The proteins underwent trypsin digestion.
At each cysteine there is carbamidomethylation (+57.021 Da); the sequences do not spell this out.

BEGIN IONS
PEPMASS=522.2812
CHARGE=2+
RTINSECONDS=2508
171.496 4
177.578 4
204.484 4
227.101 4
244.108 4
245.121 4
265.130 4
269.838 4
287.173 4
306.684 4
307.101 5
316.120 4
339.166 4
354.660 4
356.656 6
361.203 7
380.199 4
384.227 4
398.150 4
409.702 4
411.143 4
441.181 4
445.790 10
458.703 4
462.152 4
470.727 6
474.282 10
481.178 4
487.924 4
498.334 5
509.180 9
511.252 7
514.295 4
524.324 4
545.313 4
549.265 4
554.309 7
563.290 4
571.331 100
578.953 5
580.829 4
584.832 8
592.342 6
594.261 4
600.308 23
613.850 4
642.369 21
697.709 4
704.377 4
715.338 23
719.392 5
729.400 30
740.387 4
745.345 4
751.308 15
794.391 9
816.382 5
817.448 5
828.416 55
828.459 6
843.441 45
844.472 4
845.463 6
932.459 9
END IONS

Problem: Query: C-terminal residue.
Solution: R = arginine.

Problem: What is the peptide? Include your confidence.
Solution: SLNSAPLWR, 99%

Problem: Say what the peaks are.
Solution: y4 (571.331); y7 (843.441); y6 (729.400); y5 (642.369); y3 (474.282); y4-NH3 (554.309); a3 (287.173)

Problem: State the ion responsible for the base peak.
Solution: The peak at m/z 571.331 is y4: the last 4 residues (PLWR), charge 1+.

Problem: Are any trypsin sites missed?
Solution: No site was missed.

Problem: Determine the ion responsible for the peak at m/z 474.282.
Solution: m/z: 474.282 | Ion: y3 | Description: the last 3 residues (LWR), charge 1+